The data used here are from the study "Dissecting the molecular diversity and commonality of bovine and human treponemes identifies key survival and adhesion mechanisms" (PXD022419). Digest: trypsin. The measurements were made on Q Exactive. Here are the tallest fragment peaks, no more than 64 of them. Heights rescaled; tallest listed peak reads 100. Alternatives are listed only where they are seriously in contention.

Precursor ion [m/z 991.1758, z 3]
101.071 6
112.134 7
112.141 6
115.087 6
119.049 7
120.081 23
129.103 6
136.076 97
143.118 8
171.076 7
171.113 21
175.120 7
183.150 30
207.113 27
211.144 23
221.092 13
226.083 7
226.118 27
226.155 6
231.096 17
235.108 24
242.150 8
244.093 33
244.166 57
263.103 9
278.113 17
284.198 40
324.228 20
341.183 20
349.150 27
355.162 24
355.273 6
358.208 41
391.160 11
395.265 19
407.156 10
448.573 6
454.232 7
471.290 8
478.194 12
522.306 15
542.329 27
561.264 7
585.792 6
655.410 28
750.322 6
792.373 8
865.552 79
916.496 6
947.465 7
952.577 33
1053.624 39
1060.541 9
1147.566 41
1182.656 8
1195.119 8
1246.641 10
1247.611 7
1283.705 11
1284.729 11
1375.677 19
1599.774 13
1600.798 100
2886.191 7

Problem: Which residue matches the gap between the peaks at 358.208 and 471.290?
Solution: The distance between the peaks is 113.082, which fits the residue mass of leucine or isoleucine (L/I), 113.084.

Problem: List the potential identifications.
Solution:
1) AYNEFGIDFIQGYGLTETSPIIALNPK (confidence 0.99)

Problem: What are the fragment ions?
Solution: {"imm(Q)": 101.071, "imm(F)": 120.081, "y1-H2O": 129.103, "imm(Y)": 136.076, "GI-CO internal": 143.118, "GI internal": 171.113, "PI-CO internal": 183.150, "a2": 207.113, "PI internal": 211.144, "GY internal": 221.092, "NE-H2O internal": 226.083, "y2-H2O": 226.155, "TE internal": 231.096, "b2": 235.108, "IQ internal": 242.150, "NE internal": 244.093, "y2": 244.166, "DF internal": 263.103, "YN internal": 278.113, "PII internal": 324.228, "y3-NH3": 341.183, "b3": 349.150, "y3": 358.208, "NEF internal": 391.160, "PIIA internal": 395.265, "YNE internal": 407.156, "y4": 471.290, "b4": 478.194, "y5": 542.329, "y6": 655.410, "y8": 865.552, "y9": 952.577, "y10": 1053.624, "y11": 1182.656, "y12": 1283.705}

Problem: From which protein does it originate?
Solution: Long-chain-fatty-acid--CoA ligase (TPE_2471, S5ZWY0, Treponema pedis), residues 355 to 381.

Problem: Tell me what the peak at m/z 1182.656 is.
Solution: Peak m/z 1182.656 -> y11: the last 11 residues (ETSPIIALNPK), charge 1+.

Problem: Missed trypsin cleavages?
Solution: There are none.

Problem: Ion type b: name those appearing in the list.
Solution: b2, b3 and b4.